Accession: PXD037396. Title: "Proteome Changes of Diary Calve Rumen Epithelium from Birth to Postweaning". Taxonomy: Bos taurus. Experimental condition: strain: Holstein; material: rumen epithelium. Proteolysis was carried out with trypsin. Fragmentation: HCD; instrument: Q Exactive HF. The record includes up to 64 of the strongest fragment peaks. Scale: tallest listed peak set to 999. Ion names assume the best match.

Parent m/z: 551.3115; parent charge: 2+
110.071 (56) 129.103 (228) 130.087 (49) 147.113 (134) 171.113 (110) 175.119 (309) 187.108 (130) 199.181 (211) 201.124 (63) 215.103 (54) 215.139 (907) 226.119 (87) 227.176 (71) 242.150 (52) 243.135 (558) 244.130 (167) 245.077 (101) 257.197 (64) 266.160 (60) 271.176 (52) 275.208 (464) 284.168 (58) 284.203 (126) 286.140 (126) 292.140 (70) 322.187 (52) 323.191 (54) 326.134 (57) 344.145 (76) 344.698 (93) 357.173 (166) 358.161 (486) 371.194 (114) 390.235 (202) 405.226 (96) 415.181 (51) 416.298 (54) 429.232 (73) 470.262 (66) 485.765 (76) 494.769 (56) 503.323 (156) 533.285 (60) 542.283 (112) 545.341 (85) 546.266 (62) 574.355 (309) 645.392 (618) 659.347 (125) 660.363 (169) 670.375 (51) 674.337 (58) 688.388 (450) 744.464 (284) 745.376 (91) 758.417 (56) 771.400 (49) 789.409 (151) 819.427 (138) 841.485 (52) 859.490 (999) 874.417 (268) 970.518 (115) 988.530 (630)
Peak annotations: y1 +K 147.113; y2 +K 275.208; y3 +D 390.235; y4 +L 503.323; y5 +A 574.355; y6 +A 645.392; y7 +V 744.464; y8 +D 859.490; y9 +E 988.530; y9++ 494.769; b2 +IE 243.135; b3 +D 358.161; y1-H2O 129.103; y1-NH3 130.087; y2-H2O 257.197; y8-H2O 841.485; y9-H2O 970.518; y9-H2O++ 485.765; a2 215.139; int. VA 171.113; int. DV-CO 187.108; int. DV 215.103; int. VAA 242.150; int. DK 244.130; int. ED 245.077; int. DVA 286.140; int. EDV-H2O 326.134; int. EDV 344.145; int. AALD 371.194; int. EDVA 415.181
Candidates, best first:
* IEDVAALDKK (99%)
Modifications: none
Monoisotopic mass: 1100.6077 Da
Intensity explained: 66%
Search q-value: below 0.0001
From protein: Glycogen phosphorylase, liver form (PYGL, Q0VCM4)
Protein positions: 716-725
Neutral mass: 1100.608 Da